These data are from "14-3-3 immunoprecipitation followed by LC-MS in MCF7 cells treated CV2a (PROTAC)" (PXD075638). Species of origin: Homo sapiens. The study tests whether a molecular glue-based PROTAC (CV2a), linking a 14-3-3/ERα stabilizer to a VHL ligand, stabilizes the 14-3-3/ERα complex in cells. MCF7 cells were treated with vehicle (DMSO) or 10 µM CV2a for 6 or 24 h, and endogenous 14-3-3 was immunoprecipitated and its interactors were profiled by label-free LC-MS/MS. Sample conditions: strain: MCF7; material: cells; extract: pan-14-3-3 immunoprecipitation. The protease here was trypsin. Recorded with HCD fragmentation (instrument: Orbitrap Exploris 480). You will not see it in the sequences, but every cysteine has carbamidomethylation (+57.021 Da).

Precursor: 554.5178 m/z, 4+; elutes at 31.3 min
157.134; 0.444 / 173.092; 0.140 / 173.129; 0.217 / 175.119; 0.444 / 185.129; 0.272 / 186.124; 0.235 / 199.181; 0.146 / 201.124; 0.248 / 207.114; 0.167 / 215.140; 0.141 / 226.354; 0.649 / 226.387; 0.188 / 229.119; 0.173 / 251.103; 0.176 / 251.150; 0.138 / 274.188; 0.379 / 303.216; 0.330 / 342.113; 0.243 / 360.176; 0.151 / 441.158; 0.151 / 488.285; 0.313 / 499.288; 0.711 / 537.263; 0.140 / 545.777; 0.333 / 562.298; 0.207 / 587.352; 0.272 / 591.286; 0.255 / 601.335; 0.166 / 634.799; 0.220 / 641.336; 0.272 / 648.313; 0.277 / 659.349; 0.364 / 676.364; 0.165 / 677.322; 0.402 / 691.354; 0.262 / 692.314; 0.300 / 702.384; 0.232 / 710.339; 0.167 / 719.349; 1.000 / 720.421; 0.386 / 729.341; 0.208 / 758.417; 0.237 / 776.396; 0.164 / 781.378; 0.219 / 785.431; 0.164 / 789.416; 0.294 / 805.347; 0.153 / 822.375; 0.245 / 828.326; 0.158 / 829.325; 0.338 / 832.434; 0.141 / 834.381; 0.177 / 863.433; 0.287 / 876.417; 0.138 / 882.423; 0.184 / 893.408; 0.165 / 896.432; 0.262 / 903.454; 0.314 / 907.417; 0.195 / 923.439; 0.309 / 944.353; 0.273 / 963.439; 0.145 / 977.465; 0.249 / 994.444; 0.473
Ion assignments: 175.119 y1 +R | 303.216 y2 +K | 562.298 y5 +SGD | 677.322 y6 +D | 776.396 y7 +V | 863.433 y8 +S | 977.465 y9 +N | 634.799 y12++ +SGF | 692.314 y13++ +D | 591.286 b5 | 648.313 b6 +G | 719.349 b7 +A | 360.176 b7++ | 832.434 b8 +L | 537.263 b11-H2O++ | 691.354 a7
Plausible peptides:
1. SSRPYGALDSGFNSVDSGDKR 99%
Chemical formula: C92H143N29O35
Mass error: +5.4 ppm
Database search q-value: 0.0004
Source protein: DISP complex protein LRCH3 (LRCH3, Q96II8)
Protein's organism: Homo sapiens
Peptide ends: one end was not made by the enzyme
Order not fixed by the main ion series: S1-Y5, S10-F12, S17-D19